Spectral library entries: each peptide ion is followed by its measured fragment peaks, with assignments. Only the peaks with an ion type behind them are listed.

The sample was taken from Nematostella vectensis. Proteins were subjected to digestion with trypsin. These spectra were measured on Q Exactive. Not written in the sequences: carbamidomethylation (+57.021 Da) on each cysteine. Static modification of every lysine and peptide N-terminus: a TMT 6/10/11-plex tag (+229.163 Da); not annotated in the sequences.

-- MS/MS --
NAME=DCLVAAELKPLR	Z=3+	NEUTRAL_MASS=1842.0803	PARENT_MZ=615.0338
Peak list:
(102.055 11.9) imm(E)
(112.087 8.6) imm(R-NH3)
(158.092 13.4) y1-NH3
(175.118 100.0) y1
(230.169 98.9) cleaved tag
(271.175 9.6) y2-NH3
(345.196 34.1) b1
(368.227 16.7) y3-NH3
(385.254 26.1) y3
(505.226 23.8) b2
(590.314 7.1) a3
(613.395 8.8) y9(2+)
(618.309 32.9) b3
(669.933 8.7) y10(2+)
(671.426 8.1) internal-AELK
(717.378 32.5) b4
(788.415 19.0) b5
(855.595 39.8) y5
(859.451 11.2) b6
(988.490 19.4) b7
(1055.674 8.9) y7
(1126.710 31.2) y8
(1225.785 8.3) y9
(1430.839 10.2) a9
(1458.833 43.0) b9
(1498.890 17.7) y11
ID confidence: very high, 99%

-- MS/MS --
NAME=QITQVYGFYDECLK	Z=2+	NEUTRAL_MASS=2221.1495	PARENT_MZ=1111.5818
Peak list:
(101.071 4.5) imm(Q)
(120.081 6.8) imm(F)
(133.042 3.6) imm(C(cam))
(136.075 12.1) imm(Y)
(230.169 100.0) cleaved tag
(330.232 20.1) a1
(358.227 67.9) b1
(376.274 46.4) y1
(443.316 9.1) a2
(471.311 32.4) b2
(489.359 10.4) y2
(544.365 3.1) a3
(554.349 4.9) b3-H2O
(572.360 16.7) b3
(649.388 15.9) y3
(672.423 9.5) a4
(682.405 8.0) b4-H2O
(700.416 39.2) b4
(760.422 4.7) y4-H2O
(771.489 6.0) a5
(778.431 24.0) y4
(799.484 27.5) b5
(893.455 8.5) y5
(934.558 3.0) a6
(962.547 12.0) b6
(1019.566 5.8) b7
(1056.519 7.3) y6
(1103.071 3.1) parent-NH3(2+)
(1138.646 3.1) a8
(1166.639 3.6) b8
(1203.593 4.5) y7
(1260.609 12.5) y8
(1423.672 14.1) y9
(1444.725 4.1) b10
(1522.731 5.3) y10
(1751.843 5.0) y12
ID confidence: very high, 99%

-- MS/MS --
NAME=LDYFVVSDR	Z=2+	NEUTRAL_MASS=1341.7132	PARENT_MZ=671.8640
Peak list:
(112.087 8.0) imm(R-NH3)
(120.081 100.0) imm(F)
(136.075 33.5) imm(Y)
(158.092 13.3) y1-NH3
(175.118 72.4) y1
(230.169 79.2) cleaved tag
(273.118 3.8) y2-NH3
(315.258 8.1) a1
(343.253 9.7) b1
(360.150 6.3) y3-NH3
(458.280 20.7) b2
(621.343 7.5) b3
(663.355 5.3) parent-NH3(2+)
(768.411 15.7) b4
(867.476 8.0) b5
(885.441 9.5) y7
ID confidence: very high, 99%